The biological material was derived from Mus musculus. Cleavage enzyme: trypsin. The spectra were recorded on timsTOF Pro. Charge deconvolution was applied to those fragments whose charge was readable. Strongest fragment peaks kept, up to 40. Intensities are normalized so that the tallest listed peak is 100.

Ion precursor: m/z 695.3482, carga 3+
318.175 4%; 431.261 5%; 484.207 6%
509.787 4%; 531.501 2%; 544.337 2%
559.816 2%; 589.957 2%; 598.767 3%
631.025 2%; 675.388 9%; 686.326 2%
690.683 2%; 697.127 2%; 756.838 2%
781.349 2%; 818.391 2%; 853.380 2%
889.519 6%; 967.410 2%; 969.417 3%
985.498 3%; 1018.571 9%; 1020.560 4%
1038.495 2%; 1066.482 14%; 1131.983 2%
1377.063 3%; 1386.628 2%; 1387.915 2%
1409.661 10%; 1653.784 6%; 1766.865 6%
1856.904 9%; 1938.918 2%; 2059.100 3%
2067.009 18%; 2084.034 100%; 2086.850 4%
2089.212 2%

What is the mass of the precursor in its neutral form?
2083.023 Da, which is the difference m/z − 1.00728 multiplied by 3.

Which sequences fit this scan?
NIEEHASADVEK(hib)MILGNK
How sure: strong, 90%

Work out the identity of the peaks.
{"318.175": "y3+", "431.261": "y4+", "484.207": "b9++", "509.787": "y8++", "544.337": "y5+", "675.388": "y6+", "781.349": "b7+", "818.391": "b14-H2O++", "889.519": "y7+", "967.410": "b9+", "985.498": "y17++", "1018.571": "y8+", "1066.482": "b10+", "1409.661": "b12+", "1653.784": "b14+", "1766.865": "b15+", "1856.904": "y16+", "2084.034": "prec+"}

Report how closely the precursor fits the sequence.
The theoretical value, m/z 695.3491, yields a relative error of -1.3 ppm.

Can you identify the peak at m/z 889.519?
The peak at m/z 889.519 is y7+: the last 7 residues (KMILGNK), charge 1+.